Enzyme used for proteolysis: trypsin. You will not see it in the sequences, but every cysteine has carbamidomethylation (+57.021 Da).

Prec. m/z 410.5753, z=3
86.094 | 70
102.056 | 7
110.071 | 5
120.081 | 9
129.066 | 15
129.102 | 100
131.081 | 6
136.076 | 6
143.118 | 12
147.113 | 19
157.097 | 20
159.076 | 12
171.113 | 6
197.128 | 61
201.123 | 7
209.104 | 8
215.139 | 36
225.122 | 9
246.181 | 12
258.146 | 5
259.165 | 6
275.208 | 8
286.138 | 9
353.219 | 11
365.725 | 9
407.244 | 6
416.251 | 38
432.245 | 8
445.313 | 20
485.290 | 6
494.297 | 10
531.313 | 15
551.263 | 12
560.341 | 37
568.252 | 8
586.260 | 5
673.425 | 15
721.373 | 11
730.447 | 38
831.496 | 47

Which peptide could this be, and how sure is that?
EIGVTGLDGLKK [almost certain]

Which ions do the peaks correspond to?
86.094 immonium L/I
102.056 a1
129.102 y1-H2O
131.081 internal TG-CO
143.118 internal IG-CO
147.113 y1
157.097 internal GV
159.076 internal TG
171.113 internal IG
201.123 internal VT
215.139 a2
225.122 b2-H2O
258.146 internal GVT
275.208 y2
286.138 internal GLD
365.725 y7++
407.244 y8-H2O++
416.251 y8++
445.313 y4
485.290 y10-H2O++
494.297 y10++
560.341 y5
673.425 y6
730.447 y7
831.496 y8

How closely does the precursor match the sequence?
Referenced to the computed m/z of 410.5748, the error is +1.1 ppm.

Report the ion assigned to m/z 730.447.
Ion: y7. m/z: 730.447. Corresponds to the last 7 residues (GLDGLKK), charge 1+.